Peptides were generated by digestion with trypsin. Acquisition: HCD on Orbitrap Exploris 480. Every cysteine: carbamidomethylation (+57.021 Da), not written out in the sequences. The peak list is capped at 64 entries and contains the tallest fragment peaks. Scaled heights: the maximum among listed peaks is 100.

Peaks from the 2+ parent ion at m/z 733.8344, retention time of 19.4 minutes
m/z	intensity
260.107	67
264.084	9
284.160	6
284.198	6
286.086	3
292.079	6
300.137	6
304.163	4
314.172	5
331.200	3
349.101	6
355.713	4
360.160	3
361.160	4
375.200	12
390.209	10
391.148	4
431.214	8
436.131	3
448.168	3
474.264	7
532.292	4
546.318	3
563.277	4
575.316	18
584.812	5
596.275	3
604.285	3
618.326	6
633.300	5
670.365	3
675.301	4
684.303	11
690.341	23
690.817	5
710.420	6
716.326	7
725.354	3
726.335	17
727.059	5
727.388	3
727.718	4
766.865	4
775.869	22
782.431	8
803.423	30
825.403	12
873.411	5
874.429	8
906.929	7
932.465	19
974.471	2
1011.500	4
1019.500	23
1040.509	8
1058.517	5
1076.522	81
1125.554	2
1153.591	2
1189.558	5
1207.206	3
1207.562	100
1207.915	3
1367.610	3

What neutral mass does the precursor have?
1465.654 Da, which is the difference m/z − 1.00728 multiplied by 2.

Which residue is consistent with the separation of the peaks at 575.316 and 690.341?
Here the gap is 115.025, a match for aspartate (D) with its residue mass of 115.027.

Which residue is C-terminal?
The residue is arginine (R).

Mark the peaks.
y2: 304.16
y3: 375.20
y4: 474.26
y5: 575.32
y6: 690.34
y7: 803.42
y8: 932.47
y9: 1019.50
y10: 1076.52
y11: 1207.56
y11^2: 604.29
y12: 1367.61
y12^2: 684.30
b2: 260.11
b3: 391.15
b4: 448.17
y10-18: 1058.52
y11-18: 1189.56
y12-18^2: 675.30
internal-CM-28: 264.08
internal-CM: 292.08
internal-CMG: 349.10
internal-CMGS: 436.13

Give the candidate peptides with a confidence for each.
VCMGSELDTVAER
Confidence: 99%
Other contenders: none

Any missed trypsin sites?
No missed sites.

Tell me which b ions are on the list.
b2, b3 and b4.